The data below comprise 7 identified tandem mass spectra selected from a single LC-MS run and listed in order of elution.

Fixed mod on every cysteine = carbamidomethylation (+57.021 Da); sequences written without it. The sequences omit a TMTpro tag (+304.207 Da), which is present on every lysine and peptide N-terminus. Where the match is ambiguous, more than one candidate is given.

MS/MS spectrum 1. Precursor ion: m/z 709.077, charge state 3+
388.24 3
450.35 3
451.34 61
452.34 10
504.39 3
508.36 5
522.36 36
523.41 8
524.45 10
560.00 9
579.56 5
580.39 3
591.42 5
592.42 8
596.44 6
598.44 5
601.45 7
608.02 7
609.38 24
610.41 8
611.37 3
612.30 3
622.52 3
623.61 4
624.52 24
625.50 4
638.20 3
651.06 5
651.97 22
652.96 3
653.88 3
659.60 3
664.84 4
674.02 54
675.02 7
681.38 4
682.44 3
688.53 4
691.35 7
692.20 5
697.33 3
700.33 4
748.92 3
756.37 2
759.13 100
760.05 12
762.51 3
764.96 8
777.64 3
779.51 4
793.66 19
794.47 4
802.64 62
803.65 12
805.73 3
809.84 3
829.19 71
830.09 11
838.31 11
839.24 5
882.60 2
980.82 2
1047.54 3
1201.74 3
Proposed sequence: MLQEQLAEVAVSAK
Estimated probability: 0.99
Bonds covered: 8 of 13
Protein match: Collagen alpha-2(IX) chain (COL9A2, Q14055)
Species: Homo sapiens
Labelled peaks:
451.34 y1
452.34 y1 M+1
522.36 y2
523.41 y2 M+1
524.45 b6++
560.00 b7++
591.42 y3-H2O
592.42 y3-NH3
596.44 y9++
609.38 y3
610.41 y3 M+1
624.52 b8++
674.02 b9++
759.13 b11++
762.51 y5-NH3
779.51 y5
793.66 b12-H2O++
802.64 b12++
829.19 b13-H2O++
838.31 b13++
1047.54 b6

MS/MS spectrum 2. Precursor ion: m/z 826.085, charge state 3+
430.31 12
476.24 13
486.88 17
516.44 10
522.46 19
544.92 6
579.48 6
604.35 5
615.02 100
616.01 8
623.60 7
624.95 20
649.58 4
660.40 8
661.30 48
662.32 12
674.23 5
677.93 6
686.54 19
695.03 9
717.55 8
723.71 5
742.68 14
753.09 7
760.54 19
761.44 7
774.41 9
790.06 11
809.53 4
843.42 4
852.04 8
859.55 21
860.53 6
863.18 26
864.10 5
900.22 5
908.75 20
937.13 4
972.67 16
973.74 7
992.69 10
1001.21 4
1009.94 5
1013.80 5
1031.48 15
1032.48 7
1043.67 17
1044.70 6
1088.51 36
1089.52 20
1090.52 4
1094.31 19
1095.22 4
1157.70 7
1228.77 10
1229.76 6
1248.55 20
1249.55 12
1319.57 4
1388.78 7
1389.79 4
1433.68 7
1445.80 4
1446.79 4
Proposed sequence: DLGGIVLANACGPCIGQWDR
Estimated probability: 0.99
Bonds covered: 13 of 19
Protein match: Aconitate hydratase, mitochondrial (ACO2, Q99798)
Species: Homo sapiens
Labelled peaks:
430.31 b6++
476.24 y3
486.88 b7++
516.44 y8++
522.46 b8++
544.92 y9++
604.35 y4
615.02 b10++
624.95 y10++
660.40 y11++
661.30 y5
662.32 y5 M+1
695.03 b11++
717.55 y12++
753.09 y13++
760.54 b5
761.44 b5 M+1
774.41 y6
809.53 y14++
852.04 b14++
859.55 b6
860.53 b6 M+1
908.75 b15++
937.13 b16++
972.67 b7 or y18++
1001.21 b17++
1031.48 y8
1032.48 y8 M+1
1043.67 b8
1044.70 b8 M+1
1088.51 y9
1089.52 y9 M+1
1094.31 b18++
1157.70 b9
1228.77 b10
1229.76 b10 M+1
1248.55 y10
1249.55 y10 M+1
1319.57 y11
1388.78 b11
1389.79 b11 M+1
1433.68 y12
1445.80 b12
1446.79 b12 M+1

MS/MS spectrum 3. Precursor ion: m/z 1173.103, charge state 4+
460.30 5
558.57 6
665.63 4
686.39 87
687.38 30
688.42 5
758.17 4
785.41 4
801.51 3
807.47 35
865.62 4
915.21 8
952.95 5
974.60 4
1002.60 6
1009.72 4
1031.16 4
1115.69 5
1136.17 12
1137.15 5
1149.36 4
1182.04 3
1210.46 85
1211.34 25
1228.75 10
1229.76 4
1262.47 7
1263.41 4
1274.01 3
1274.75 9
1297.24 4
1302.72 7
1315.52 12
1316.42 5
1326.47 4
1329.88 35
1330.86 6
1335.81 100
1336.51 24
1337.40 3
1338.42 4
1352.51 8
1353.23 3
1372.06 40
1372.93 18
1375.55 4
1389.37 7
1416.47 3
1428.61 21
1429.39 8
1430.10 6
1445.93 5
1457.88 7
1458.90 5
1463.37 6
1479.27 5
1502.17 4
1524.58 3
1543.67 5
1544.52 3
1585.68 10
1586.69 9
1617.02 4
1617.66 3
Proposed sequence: SLAANLQLLTQGQSEQKPLILTEDDDEDDDVPEGVER
Estimated probability: 0.99
Bonds covered: 14 of 36
Protein match: Tubulin-specific chaperone D (TBCD, Q9BTW9)
Species: Homo sapiens
Labelled peaks:
460.30 y4
686.39 y6
687.38 y6 M+1
785.41 y7
1002.60 b7
1031.16 y18++
1115.69 b8
1136.17 y20++
1210.46 b17++
1228.75 b9
1229.76 b9 M+1
1315.52 b19++
1329.88 b10
1330.86 b10 M+1
1372.06 b20++
1416.47 y22++
1428.61 b21++
1457.88 b11
1458.90 b11 M+1
1543.67 b23++
1617.02 y26++

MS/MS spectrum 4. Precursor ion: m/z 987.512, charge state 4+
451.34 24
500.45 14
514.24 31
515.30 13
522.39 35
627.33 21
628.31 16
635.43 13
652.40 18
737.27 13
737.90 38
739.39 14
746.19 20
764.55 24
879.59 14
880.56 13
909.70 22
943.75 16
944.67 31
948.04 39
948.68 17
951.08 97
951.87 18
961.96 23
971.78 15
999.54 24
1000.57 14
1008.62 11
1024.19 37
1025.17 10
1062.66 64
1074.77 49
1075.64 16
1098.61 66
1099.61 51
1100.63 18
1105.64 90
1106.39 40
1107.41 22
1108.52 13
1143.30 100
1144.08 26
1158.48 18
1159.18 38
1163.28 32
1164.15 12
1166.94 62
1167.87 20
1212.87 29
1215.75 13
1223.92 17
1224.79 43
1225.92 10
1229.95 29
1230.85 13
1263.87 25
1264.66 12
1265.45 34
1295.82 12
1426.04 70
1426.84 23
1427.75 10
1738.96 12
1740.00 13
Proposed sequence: SFISMEVPVMVVNGKDDMHDVEDELAK
Estimated probability: 0.99
Bonds covered: 12 of 26
Protein match: Gamma-adducin (ADD3, Q9UEY8)
Species: Homo sapiens
Labelled peaks:
451.34 y1
500.45 b6++
522.39 y2
635.43 y3
652.40 b3
739.39 b4
746.19 y10++
764.55 y4
879.59 y5
999.54 b6
1000.57 b6 M+1
1008.62 y6
1098.61 b7
1099.61 b7 M+1
1105.64 y14++

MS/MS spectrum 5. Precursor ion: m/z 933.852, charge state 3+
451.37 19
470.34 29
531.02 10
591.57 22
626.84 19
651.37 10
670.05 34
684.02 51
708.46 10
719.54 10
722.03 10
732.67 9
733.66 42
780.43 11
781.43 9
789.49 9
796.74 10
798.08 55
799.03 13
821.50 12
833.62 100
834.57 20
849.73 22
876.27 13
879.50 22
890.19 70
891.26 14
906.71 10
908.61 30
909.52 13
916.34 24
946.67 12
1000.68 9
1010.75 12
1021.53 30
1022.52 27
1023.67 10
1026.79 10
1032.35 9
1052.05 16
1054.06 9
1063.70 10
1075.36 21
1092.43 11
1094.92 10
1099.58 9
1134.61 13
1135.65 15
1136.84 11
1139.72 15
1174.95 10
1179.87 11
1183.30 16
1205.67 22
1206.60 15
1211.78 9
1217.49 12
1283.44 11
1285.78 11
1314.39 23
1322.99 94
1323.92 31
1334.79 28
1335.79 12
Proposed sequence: KSDLEANVEALIQETDFLR
Estimated probability: 0.99
Bonds covered: 12 of 18
Labelled peaks:
470.34 b3++
591.57 b5++
651.37 y5
684.02 b7++
733.66 b8++
780.43 y6
798.08 b9++
833.62 b10++
890.19 b11++
908.61 y7
909.52 y7 M+1
946.67 b12++
1010.75 b13++
1021.53 y8
1032.35 y18++
1075.36 b14++
1134.61 y9
1183.30 b16++
1205.67 y10
1206.60 y10 M+1
1334.79 y11
1335.79 y11 M+1

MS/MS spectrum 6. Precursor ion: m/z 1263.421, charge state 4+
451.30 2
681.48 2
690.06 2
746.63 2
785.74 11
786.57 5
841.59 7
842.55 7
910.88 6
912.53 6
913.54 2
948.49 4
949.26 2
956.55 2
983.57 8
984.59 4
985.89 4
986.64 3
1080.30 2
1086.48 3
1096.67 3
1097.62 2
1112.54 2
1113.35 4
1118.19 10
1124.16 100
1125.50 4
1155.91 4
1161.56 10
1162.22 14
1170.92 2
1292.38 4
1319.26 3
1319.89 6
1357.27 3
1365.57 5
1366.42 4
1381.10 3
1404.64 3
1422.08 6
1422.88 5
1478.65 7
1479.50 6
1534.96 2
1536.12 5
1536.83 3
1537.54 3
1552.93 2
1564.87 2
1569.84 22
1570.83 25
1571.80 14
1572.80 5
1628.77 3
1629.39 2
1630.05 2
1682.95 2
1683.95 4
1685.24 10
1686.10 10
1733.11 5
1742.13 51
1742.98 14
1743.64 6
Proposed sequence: SYPGSQLDILIDQGKDDQFLLDGQLLPDNFIAACTEK
Estimated probability: 0.90
Bonds covered: 12 of 36
Protein match: S-formylglutathione hydrolase (ESD, P10768)
Species: Homo sapiens
Labelled peaks:
451.30 y1
681.48 y3
785.74 y11++
841.59 y4
912.53 y5
913.54 y5 M+1
983.57 y6
984.59 y6 M+1
1096.67 y7
1097.62 y7 M+1
1161.56 y18++
1422.08 b20++
1478.65 b21++
1536.12 b22++
1569.84 y11
1570.83 y11 M+1
1682.95 y12
1685.24 b25++

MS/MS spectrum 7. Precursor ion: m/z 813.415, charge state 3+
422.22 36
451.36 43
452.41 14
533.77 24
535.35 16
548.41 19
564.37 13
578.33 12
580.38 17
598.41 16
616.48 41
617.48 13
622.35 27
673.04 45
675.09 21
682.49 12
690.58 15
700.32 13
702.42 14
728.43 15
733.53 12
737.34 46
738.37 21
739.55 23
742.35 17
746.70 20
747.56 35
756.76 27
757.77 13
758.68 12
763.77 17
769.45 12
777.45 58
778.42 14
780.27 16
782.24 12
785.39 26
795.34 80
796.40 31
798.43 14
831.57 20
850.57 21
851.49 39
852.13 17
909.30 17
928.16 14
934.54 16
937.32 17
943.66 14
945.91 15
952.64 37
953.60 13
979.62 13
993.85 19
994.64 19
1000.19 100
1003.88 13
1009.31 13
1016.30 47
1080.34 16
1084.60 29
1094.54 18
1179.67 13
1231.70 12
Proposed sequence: FYSPATIFIDEIDSICSR
Estimated probability: 0.90
Bonds covered: 10 of 17
Protein match: Katanin p60 ATPase-containing subunit A1 (KATNA1, O75449)
Species: Homo sapiens
Labelled peaks:
422.22 y3
535.35 y4
616.48 b8++
622.35 y5
673.04 b9++
702.42 b3
737.34 y6
738.37 y6 M+1
795.34 b11++
850.57 y7
851.49 b12++
952.64 b14++
979.62 y8
1000.19 b15-H2O++
1009.31 b15++
1084.60 b7
1094.54 y9
1231.70 b8

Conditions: Species of origin: Homo sapiens. Conditions of this sample: material: retina (macular punch inferior to fovea); mixed in multiplex: post-mortem interval 12 h and 18 h, 7 donors; fraction: high pH fraction 29% acetonitrile. Peptides were produced with trypsin as the protease. The instrument was Orbitrap Eclipse, and the fragmentation method was CID. Fragments were measured at unit resolution, so match them within 0.5 m/z.